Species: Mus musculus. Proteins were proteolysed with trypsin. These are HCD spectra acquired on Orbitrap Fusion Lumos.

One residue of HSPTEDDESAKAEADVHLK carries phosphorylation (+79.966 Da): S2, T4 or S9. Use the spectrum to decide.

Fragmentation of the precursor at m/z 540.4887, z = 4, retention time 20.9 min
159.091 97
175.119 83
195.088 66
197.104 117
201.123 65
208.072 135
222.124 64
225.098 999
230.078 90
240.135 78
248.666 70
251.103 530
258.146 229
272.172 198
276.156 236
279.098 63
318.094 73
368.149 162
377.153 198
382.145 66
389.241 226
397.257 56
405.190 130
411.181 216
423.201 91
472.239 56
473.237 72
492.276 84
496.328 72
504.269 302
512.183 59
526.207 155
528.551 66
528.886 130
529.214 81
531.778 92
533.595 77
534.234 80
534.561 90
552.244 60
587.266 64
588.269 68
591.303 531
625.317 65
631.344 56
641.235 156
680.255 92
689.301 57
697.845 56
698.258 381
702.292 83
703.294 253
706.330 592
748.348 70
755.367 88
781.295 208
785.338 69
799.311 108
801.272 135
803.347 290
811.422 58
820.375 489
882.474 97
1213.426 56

Answer: S9 (HSPTEDDES[Phospho]AKAEADVHLK). b4 at 423.201 and b5 at 552.244 can be matched with the modification on S9, but not with it on T4. Evidence: b2 at 225.098, b4 at 423.201 and b5 at 552.244. Fits S9. Does not fit S2.

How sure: 99%
Interpreted peaks: 225.098 b2, 526.207 b10-H3PO4^2, 405.190 b4-H2O, 197.104 a2, 882.474 y8, 423.201 b4, 755.367 y14-H3PO4^2, 534.234 b5-H2O, 496.328 y4, 248.666 y4^2, 552.244 b5, 811.422 y7, 697.845 y13-H3PO4^2, 397.257 y3
Probably mixed in: SHWDDGTNDSDLEK, charge 3, m/z 540.23; its peaks: 276.156 y2, 389.241 y3, 411.181 b3, 504.269 y4, 591.303 y5, 641.235 b5, 698.258 b6, 706.330 y6, 820.375 y7